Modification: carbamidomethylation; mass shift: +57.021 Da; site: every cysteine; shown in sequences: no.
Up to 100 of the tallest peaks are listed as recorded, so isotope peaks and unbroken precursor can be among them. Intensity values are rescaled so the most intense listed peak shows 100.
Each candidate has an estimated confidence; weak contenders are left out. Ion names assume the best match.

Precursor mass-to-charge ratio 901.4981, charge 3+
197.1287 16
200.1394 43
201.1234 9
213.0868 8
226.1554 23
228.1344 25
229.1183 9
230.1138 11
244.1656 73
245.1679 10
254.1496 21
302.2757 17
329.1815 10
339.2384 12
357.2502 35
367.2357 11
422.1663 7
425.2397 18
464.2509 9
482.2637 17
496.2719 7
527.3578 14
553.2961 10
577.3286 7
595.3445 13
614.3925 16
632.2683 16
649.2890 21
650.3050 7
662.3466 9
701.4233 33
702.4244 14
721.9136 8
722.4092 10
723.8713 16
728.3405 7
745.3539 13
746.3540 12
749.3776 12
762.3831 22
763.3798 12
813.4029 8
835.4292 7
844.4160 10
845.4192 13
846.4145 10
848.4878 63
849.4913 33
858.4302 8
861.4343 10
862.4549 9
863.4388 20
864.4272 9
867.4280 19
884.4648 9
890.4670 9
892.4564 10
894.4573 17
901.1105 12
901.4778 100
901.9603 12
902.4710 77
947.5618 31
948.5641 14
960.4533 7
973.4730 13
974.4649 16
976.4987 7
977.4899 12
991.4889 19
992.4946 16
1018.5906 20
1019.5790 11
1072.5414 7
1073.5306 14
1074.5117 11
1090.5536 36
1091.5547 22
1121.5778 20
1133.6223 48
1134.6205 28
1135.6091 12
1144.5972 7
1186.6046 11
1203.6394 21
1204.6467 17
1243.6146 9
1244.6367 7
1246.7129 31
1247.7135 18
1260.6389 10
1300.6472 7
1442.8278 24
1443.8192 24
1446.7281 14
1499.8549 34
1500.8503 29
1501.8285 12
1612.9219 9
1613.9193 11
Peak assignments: {"244.1656": "y2 +PK", "357.2502": "y3 +L", "527.3578": "y5 +GI", "614.3925": "y6 +S", "701.4233": "y7 +S", "848.4878": "y8 +F", "947.5618": "y9 +V", "1018.5906": "y10 +A", "1133.6223": "y11 +D", "1246.7129": "y12 +I", "1442.8278": "y14 +PV", "721.9136": "y14++", "1499.8549": "y15 +G", "1612.9219": "y16 +I", "228.1344": "b2 +NI", "649.2890": "b6", "762.3831": "b7 +I", "863.4388": "b8 +T", "991.4889": "b9 +Q", "1090.5536": "b10 +V", "1203.6394": "b11 +I", "1260.6389": "b12 +G", "226.1554": "y2-H2O", "339.2384": "y3-H2O", "632.2683": "b6-NH3", "745.3539": "b7-NH3", "845.4192": "b8-H2O", "973.4730": "b9-H2O", "974.4649": "b9-NH3", "1072.5414": "b10-H2O", "1073.5306": "b10-NH3", "1186.6046": "b11-NH3", "1243.6146": "b12-NH3", "200.1394": "a2", "835.4292": "a8", "197.1287": "internal PV", "201.1234": "internal ID-CO", "229.1183": "internal ID", "230.1138": "internal TQ", "254.1496": "internal GPV", "329.1815": "internal TQV", "367.2357": "internal VIGP", "422.1663": "internal NSGY", "425.2397": "internal PVID", "595.3445": "internal PVIDAV", "245.1679": "y2 M+1", "702.4244": "y7 M+1", "722.4092": "y14++ M+1", "746.3540": "b7-NH3 M+1", "763.3798": "b7 M+1", "849.4913": "y8 M+1", "948.5641": "y9 M+1", "992.4946": "b9 M+1", "1091.5547": "b10 M+1", "1134.6205": "y11 M+1", "1204.6467": "b11 M+1", "1247.7135": "y12 M+1", "1443.8192": "y14 M+1", "1500.8503": "y15 M+1", "1613.9193": "y16 M+1"}
Ranking:
1. NINSGYITQVIGPVIDAVFSSGILPK, probability 0.99
PTMs: none
Theoretical neutral mass: 2701.4691 Da
Error: +1.3 ppm
Explained intensity: 67%
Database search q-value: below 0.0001
From protein: ATP synthase subunit beta, chloroplastic (atpB, D1J7B4)
Residues: 11-36
Species: Ectocarpus siliculosus
Neutral mass: 2701.472 Da
Order taken from the database: N1-I2, N3-Y6, P13-V14, G22-I23, P25-K26

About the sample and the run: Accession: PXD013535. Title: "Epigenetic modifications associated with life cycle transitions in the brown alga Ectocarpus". The sample was sourced from Ectocarpus siliculosus. Digestion of the proteins employed trypsin. Fragment spectra were generated by HCD and measured on Q Exactive HF-X.